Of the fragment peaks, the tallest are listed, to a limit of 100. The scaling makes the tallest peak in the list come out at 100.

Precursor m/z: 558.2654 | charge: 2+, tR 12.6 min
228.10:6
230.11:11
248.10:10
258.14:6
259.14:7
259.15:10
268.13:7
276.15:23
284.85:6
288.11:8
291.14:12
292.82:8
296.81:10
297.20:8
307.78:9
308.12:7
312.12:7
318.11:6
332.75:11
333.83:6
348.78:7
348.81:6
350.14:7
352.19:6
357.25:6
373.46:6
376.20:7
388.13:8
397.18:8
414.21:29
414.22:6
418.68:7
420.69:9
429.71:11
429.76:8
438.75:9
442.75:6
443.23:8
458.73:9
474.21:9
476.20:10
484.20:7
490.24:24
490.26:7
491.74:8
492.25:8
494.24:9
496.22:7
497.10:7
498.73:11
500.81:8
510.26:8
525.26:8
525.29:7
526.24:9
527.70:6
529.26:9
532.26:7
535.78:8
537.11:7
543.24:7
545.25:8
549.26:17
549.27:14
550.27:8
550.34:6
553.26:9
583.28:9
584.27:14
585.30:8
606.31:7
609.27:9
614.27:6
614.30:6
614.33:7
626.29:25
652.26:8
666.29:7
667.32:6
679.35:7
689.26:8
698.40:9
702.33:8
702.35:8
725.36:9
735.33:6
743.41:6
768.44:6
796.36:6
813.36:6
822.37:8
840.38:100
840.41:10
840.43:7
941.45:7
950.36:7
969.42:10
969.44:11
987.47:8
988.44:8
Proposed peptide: (cam)-AERPDVDEK, 80%
Measured neutral mass: 1114.516 Da
Annotated peaks:
840.38	b7
414.21	b3
626.29	b5
490.24	y4
276.15	y2
549.27	parent-H2O++
230.11	a2
429.71	y7++
969.42	b8
476.20	b8-H2O++
725.36	b6
420.69	b7++
609.27	b5-NH3
494.24	y8++
822.37	b7-H2O
702.33	y6
987.47	y8
840.43	y7-H2O
258.14	y2-H2O

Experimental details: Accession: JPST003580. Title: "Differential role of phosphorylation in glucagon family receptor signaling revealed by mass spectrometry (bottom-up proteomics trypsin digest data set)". Source species: Homo sapiens. Protein digestion was performed with trypsin.